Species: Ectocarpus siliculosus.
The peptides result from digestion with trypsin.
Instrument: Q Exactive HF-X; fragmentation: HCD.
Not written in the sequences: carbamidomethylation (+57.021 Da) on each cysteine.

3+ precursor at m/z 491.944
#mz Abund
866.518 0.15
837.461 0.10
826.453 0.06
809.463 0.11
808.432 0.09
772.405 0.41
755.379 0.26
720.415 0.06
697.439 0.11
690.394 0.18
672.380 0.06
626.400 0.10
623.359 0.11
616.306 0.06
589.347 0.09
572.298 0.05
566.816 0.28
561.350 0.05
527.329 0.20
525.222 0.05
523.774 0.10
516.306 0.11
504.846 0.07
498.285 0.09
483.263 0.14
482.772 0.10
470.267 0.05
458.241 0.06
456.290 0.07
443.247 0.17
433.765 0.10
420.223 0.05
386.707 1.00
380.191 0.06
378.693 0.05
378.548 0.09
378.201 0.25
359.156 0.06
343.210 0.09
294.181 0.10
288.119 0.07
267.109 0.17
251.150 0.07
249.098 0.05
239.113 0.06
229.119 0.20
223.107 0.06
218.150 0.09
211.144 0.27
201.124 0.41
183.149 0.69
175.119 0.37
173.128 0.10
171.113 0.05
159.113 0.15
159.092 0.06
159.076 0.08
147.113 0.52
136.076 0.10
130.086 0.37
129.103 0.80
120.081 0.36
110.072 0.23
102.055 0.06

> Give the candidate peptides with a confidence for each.
DLIHEPGRGAPLAK [firm, 99%]

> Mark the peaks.
y1-H2O 129.10
y1 147.11
a2 201.12
y1-NH3 130.09
y11++ 566.82
imm(H) 110.07
b2 229.12
y9 866.52
y12++ 623.36
b10++ 523.77
y9++ 433.77
y10++ 498.29
y2 218.15
imm(E) 102.06
int IHE 380.19
b11++ 572.30